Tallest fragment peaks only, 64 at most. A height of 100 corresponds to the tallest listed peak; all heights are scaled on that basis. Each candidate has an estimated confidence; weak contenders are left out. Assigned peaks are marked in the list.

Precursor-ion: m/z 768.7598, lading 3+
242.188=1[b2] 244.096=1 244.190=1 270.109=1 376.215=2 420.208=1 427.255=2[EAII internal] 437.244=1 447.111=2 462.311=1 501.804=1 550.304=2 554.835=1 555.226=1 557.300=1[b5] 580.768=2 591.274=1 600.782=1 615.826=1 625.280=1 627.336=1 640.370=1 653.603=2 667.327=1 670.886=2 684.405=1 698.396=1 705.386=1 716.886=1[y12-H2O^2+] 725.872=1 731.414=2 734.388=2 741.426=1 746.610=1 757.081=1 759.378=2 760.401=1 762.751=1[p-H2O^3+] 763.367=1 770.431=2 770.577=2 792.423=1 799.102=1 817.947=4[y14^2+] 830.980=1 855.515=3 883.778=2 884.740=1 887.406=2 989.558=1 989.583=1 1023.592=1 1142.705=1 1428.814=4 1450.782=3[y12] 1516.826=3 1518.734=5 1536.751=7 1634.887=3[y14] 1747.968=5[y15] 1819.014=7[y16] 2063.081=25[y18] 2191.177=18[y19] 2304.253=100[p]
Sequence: IKDEAIIAAVELSNRYITER, probable
Modified residues: none | Cleavages seen: 6 of 19 | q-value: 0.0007 | Order taken from the database: D3-E4, I7-A8, A9-R20

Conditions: Digested with trypsin. Source instrument: timsTOF Pro.